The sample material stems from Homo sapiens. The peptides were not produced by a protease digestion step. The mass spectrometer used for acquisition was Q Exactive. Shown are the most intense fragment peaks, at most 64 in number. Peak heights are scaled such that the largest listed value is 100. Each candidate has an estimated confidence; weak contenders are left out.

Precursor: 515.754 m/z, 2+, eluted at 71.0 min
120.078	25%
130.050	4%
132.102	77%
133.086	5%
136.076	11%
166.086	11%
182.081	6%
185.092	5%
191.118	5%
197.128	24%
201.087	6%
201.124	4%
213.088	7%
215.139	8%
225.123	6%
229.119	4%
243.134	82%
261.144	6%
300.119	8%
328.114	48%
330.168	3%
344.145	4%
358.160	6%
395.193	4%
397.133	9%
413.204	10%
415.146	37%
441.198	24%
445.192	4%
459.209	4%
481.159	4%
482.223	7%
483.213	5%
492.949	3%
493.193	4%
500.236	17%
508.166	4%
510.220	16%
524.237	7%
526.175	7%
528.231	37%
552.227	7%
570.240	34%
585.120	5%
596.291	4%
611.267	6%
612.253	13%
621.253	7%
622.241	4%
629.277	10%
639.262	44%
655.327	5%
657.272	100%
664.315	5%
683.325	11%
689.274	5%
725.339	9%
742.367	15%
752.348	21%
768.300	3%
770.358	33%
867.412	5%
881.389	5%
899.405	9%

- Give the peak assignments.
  [(132.102, "y1 +L"), (261.144, "y2 +E"), (185.092, "b2 +SP"), (300.119, "b3 +D"), (415.146, "b4 +D"), (528.231, "b5 +L"), (657.272, "b6 +E"), (770.358, "b7 +L"), (899.405, "b8 +E"), (243.134, "y2-H2O"), (397.133, "b4-H2O"), (510.220, "b5-H2O"), (639.262, "b6-H2O"), (752.348, "b7-H2O"), (881.389, "b8-H2O"), (500.236, "a5"), (629.277, "a6"), (742.367, "a7"), (201.124, "int DL-CO"), (213.088, "int PD"), (229.119, "int DL"), (328.114, "int PDD"), (344.145, "int DDL"), (358.160, "int DLE"), (441.198, "int PDDL"), (570.240, "int PDDLE"), (683.325, "int PDDLEL")]

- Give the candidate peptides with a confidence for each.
  SPDDLELEL (prob. 0.99)

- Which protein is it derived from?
  Regulator of nonsense transcripts 2 (UPF2, Q9HAU5), residues 514 to 522.

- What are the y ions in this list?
  y1 and y2.

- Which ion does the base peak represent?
  The ion b6 gives the peak at m/z 657.272; it corresponds to the first 6 residues (SPDDLE), charge 1+.

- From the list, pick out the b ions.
  b2, b3, b4, b5, b6, b7 and b8.